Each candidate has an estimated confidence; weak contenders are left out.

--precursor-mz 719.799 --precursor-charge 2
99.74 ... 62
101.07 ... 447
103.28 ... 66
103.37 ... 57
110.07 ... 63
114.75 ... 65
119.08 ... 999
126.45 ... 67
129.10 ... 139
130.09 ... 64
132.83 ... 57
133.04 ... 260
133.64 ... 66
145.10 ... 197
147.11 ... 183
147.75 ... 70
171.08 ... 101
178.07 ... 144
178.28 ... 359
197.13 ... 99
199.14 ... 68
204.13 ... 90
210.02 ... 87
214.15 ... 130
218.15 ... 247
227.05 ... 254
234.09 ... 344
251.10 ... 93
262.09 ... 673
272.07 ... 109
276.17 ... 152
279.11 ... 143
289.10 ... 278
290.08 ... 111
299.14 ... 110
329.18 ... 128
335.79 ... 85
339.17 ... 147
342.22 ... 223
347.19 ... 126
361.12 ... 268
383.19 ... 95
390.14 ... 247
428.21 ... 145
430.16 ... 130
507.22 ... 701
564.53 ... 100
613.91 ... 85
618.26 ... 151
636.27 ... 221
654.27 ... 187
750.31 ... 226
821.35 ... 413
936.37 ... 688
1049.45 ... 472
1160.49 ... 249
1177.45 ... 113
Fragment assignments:
y1+	147.11
y2+	218.15
y3+	347.19
y4+	507.22
y5+	636.27
y6+	750.31
y7+	821.35
y8+	936.37
y9+	1049.45
b2+	262.09
b3+	390.14
b5+	618.26
y1-H2O+	129.10
y1-NH3+	130.09
y3-H2O+	329.18
y10-NH3+	1160.49
a2+	234.09
int(EC[Carbamidomethyl]-H2O)	272.07
int(C[Carbamidomethyl]Q)	289.10
int(EC[Carbamidomethyl])	290.08
int(C[Carbamidomethyl]EA)	361.12
int(QLDA)	428.21
int(DANE)	430.16
immonium Q	101.07
immonium C(cam)	133.04
Top hit: TC[Carbamidomethyl]QLDANEC[Carbamidomethyl]EAK
Conf.: near certain
Monoisotopic mass: 1437.5864 Da
Intensity explained: 60%
Backbone bonds with an ion: 10 of 11
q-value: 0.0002
Source protein: Protein jagged-1 (JAG1, P78504)
Observed mass: 1437.583 Da

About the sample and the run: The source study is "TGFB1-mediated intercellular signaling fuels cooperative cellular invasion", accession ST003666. Sample species: Homo sapiens. Conditioned media from leader and follower cultures; label-free LC-MS/MS proteomics on Orbitrap Fusion Lumos, searched against human UniProtKB/Swiss-Prot. Digest: trypsin. MS/MS on Thermo Orbitrap Fusion Lumos Tribrid, fragmentation by HCD.